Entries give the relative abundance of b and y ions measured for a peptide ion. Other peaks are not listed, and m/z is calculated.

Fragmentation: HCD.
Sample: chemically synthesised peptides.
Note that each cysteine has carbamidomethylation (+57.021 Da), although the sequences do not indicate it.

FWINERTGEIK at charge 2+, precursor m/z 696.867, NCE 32
  1059.579 = 100 = y_9
  334.155 = 82 = b_2
  1133.537 = 72 = b_9
  946.495 = 70 = y_8
  147.113 = 39 = y_1
  260.197 = 37 = y_2
  623.333 = 37 = y_10(2+)
  1246.621 = 16 = b_10
  530.293 = 15 = y_9(2+)
  703.410 = 12 = y_6
  832.452 = 11 = y_7
  1245.659 = 7 = y_10
  547.309 = 5 = y_5
  567.272 = 5 = b_9(2+)
  447.239 = 4 = b_3
  846.426 = 4 = b_6
  1004.495 = 4 = b_8
  446.261 = 3 = y_4
  473.751 = 3 = y_8(2+)

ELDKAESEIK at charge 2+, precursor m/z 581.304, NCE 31
  260.197 = 100 = y_2
  676.351 = 99 = y_6
  147.113 = 79 = y_1
  919.473 = 70 = y_8
  460.240 = 39 = y_8(2+)
  605.314 = 34 = y_5
  804.446 = 34 = y_7
  902.410 = 34 = b_8
  516.782 = 33 = y_9(2+)
  476.271 = 29 = y_4
  402.727 = 25 = y_7(2+)
  773.368 = 16 = b_7
  243.134 = 14 = b_2
  686.336 = 14 = b_6
  557.293 = 12 = b_5
  1015.494 = 10 = b_9
  358.161 = 5 = b_3
  486.256 = 4 = b_4
  389.239 = 3 = y_3
  1032.557 = 3 = y_9

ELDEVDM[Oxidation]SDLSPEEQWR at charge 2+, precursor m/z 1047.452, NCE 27
  844.395 = 100 = y_6
  931.427 = 56 = y_7
  1508.632 = 23 = y_12
  1246.570 = 20 = y_10
  487.203 = 16 = b_4
  1044.511 = 16 = y_8
  489.257 = 14 = y_3
  1159.538 = 14 = y_9
  361.198 = 13 = y_2
  618.299 = 11 = y_4
  175.119 = 9 = y_1
  586.272 = 9 = b_5
  1393.605 = 8 = y_11
  358.161 = 7 = b_3
  701.299 = 6 = b_6
  1050.393 = 6 = b_9
  1250.509 = 5 = b_11
  1607.701 = 5 = y_13
  848.334 = 4 = b_7
  1163.477 = 4 = b_10
  747.342 = 3 = y_5
  935.366 = 3 = b_8
  243.134 = 2 = b_2
  1736.743 = 1 = y_14